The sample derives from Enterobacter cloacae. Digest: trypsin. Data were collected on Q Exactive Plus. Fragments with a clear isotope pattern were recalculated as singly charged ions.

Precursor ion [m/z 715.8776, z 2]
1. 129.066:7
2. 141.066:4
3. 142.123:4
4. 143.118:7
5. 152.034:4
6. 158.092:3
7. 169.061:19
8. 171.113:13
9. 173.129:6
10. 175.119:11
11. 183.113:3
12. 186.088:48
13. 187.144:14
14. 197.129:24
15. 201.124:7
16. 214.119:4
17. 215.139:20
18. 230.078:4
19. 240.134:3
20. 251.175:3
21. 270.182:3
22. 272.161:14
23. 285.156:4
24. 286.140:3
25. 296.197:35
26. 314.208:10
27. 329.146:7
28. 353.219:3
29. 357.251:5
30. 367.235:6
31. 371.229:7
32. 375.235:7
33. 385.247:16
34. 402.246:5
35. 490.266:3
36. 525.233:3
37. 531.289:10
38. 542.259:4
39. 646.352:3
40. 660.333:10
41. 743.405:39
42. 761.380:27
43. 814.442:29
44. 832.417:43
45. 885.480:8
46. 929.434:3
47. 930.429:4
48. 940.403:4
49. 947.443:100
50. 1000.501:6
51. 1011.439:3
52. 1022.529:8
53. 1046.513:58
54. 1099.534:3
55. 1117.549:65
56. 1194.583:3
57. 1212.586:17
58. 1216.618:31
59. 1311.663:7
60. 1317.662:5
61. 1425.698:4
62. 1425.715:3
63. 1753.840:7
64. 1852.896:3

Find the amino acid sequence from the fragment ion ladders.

For the precursor at m/z 715.8776 in charge state 2+, the neutral mass is 1429.741 Da.

y ladder, starting at 19.018 for water plus a proton, read from the C-terminus:
y1 175.119: +156.101 = R
y3 402.246: +227.127 = perhaps A + R, or L/I + N, or Q + V (order unknown)
y4 531.289: +129.043 = E
y5 660.333: +129.044 = E
y6 761.380: +101.047 = T
y7 832.417: +71.037 = A
y8 947.443: +115.026 = D
y9 1046.513: +99.070 = V
y10 1117.549: +71.036 = A
y11 1216.618: +99.069 = V
y12 1317.662: +101.044 = T
Last y -> MH+ (whole peptide): 113.09 = L/I

b ions, from the N-terminus, starting at a proton (1.007):
b2 215.139: +214.132 = perhaps L/I + T (order unknown)
b3 314.208: +99.069 = V
b4 385.247: +71.039 = A

Result: LTVAVDATEE(227.127 Da)R, incomplete where a mass is shown. Any L could be I.

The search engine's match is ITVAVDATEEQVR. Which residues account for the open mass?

QV weighs 227.127, for the gap of 227.127.
Calculated mass 1429.741 Da; observed 1429.741 Da.

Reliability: near certain
Peak identities: 143.12 -> internal VA-28 | 158.09 -> y_1-17 | 171.11 -> internal VA | 173.13 -> internal TV-28 | 175.12 -> y_1 | 183.11 -> internal TV-18 | 187.14 -> a_2 | 197.13 -> b_2-18 | 201.12 -> internal TV | 215.14 -> b_2 | 270.18 -> internal VAV | 272.16 -> internal TVA | 286.14 -> internal AVD | 296.20 -> b_3-18 | 314.21 -> b_3 | 357.25 -> a_4 | 367.24 -> b_4-18 | 371.23 -> internal TVAV | 385.25 -> b_4 | 402.25 -> y_3 | 531.29 -> y_4 | 660.33 -> y_5 | 761.38 -> y_6 | 832.42 -> y_7 | 929.43 -> y_8-18 | 947.44 -> y_8 | 1046.51 -> y_9 | 1099.53 -> y_10-18 | 1117.55 -> y_10 | 1216.62 -> y_11 | 1317.66 -> y_12